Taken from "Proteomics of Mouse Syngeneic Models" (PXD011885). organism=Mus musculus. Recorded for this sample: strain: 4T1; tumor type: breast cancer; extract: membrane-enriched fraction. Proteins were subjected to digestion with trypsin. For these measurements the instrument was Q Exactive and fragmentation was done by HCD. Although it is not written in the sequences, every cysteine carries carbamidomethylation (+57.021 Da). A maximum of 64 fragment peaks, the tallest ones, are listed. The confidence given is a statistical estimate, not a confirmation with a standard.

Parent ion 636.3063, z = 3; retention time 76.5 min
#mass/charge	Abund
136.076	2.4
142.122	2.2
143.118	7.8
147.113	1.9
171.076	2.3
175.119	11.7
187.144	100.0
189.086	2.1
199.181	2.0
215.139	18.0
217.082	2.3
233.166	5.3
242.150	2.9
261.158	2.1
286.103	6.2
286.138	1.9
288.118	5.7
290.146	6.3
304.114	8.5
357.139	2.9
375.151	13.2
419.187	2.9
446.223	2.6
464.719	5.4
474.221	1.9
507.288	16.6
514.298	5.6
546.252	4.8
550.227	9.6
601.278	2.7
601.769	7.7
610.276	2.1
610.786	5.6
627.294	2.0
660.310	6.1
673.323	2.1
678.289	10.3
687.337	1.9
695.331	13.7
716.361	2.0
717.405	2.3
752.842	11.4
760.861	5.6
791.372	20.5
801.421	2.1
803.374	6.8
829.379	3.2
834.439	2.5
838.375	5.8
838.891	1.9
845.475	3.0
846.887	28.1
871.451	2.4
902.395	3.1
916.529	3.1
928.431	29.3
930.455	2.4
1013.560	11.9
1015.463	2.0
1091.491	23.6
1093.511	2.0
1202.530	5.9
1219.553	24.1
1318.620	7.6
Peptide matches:
#1 TLSTDAVQYHLQMEDR	99%
Modified residues: none
Error: +4.2 ppm
Intensity explained: 77%
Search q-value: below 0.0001
Protein match: Fibronectin type-III domain-containing protein 3A (Fndc3a, Q8BX90)
Protein positions: 978-993
Stretches of unproven order: T1-L2
Fragment annotation:
136.08	immonium Y
171.08	ST-18 internal
175.12	y1
187.14	a2
189.09	ST internal
215.14	b2
217.08	TD internal
242.15	LQ internal
286.10	STD-18 internal
286.14	DAV internal
288.12	TDA internal
290.15	y2
304.11	STD internal
375.15	STDA internal
419.19	y3
464.72	y7(2+)
546.25	y8(2+)
550.23	y4
601.28	y9-18(2+)
601.77	y9-17(2+)
610.28	y9(2+)
678.29	y5
695.33	y11(2+)
752.84	y12(2+)
791.37	y6
803.37	y13(2+)
838.38	y14-17(2+)
846.89	y14(2+)
928.43	y7
1091.49	y8
1202.53	y9-17
1219.55	y9
1318.62	y10